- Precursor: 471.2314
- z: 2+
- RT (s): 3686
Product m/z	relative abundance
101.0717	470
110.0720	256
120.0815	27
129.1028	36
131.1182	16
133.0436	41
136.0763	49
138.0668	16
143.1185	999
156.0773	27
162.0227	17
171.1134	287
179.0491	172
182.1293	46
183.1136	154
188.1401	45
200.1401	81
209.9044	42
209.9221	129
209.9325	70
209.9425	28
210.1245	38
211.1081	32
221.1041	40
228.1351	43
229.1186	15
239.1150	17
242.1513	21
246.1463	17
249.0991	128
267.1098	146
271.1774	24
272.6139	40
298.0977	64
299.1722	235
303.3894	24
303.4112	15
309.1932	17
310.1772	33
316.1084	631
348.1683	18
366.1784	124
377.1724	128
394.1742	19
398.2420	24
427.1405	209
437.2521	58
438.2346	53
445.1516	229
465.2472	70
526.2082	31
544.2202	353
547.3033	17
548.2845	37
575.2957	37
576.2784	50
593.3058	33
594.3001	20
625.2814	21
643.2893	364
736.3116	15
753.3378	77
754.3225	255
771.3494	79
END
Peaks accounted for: [(179.0491, "y1"), (316.1084, "y2"), (445.1516, "y3"), (544.2202, "y4"), (272.6139, "y4^2"), (643.2893, "y5"), (771.3494, "y6"), (171.1134, "b2"), (299.1722, "b3"), (398.2420, "b4"), (298.0977, "y2-H2O"), (427.1405, "y3-H2O"), (526.2082, "y4-H2O"), (625.2814, "y5-H2O"), (753.3378, "y6-H2O"), (754.3225, "y6-NH3"), (377.1724, "y6-H2O^2"), (143.1185, "a2"), (271.1774, "a3"), (200.1401, "QV-CO internal"), (211.1081, "VE-H2O internal"), (228.1351, "QV internal"), (229.1186, "VE internal"), (239.1150, "EH-CO internal"), (242.1513, "LQ internal"), (249.0991, "EH-H2O internal"), (267.1098, "EH internal"), (348.1683, "VEH-H2O internal"), (366.1784, "VEH internal"), (465.2472, "VVEH internal"), (101.0717, "imm Q"), (110.0720, "imm H"), (133.0436, "imm C(cam)")]
Proposed sequence: GLQVVEHC[+57.0215], probability 0.99
Mods: carbamidomethylation on C8
Chemical formula: C39H64N12O13S
Theoretical neutral mass: 940.4437 Da
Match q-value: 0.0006
Observed mass: 940.448 Da
Stretches of unproven order: G1-L2

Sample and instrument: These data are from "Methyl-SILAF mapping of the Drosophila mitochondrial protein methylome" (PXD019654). Material from Drosophila melanogaster was analysed. Digestion enzyme: trypsin. Fragmentation was carried out by HCD.